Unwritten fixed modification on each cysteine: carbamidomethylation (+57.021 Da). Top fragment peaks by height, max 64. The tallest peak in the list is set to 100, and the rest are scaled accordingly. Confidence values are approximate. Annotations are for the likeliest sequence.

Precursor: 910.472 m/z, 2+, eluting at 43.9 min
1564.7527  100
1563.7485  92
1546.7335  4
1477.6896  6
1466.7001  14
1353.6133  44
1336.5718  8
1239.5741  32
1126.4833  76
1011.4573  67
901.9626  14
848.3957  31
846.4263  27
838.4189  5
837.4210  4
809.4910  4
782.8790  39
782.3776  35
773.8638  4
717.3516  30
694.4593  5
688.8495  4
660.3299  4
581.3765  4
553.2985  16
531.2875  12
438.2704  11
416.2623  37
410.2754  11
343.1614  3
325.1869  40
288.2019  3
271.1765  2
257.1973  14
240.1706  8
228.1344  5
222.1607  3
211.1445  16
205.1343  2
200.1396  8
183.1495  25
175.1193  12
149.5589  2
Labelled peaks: 1564.75 y13 13C, 1563.75 y13, 1126.48 y9, 1011.46 y8, 1353.61 y11, 325.19 PLN internal, 782.88 y13++ 13C, 416.26 y3, 782.38 y13++, 1239.57 y10, 848.40 y7, 717.35 y6, 846.43 y14++, 183.15 PL-CO internal, 553.30 PLNID internal, 211.14 PL internal, 257.20 b2, 901.96 parent-NH3++, 1466.70 y12, 531.29 y4, 175.12 y1, 438.27 PLNI internal, 1336.57 y11-NH3, 240.17 b2-NH3, 200.14 LN-CO internal, 228.13 LN internal, 694.46 b6, 837.42 y14-H2O++, 660.33 y5, 1546.73 y13-NH3, 773.86 y13-NH3++, 809.49 b7, 581.38 b5, 343.16 NID internal, 288.20 y2, 271.18 y2-NH3
Match: KKPLNIDYMGEDQLR (confidence 0.99)
Formula: C79H130N22O25S
Backbone bonds with an ion: 14 of 14
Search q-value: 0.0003
Observed mass: 1818.929 Da
Residues the ladder does not order: none

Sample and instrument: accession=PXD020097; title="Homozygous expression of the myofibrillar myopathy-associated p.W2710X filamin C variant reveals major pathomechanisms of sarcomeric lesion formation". The biological source of the sample is Mus musculus. Conditions of this sample: material: soleus muscle fiber sarcoplasm, laser-microdissected; extract: tryptic digest. The digesting enzyme was trypsin. The experiment used Q Exactive as its mass spectrometer.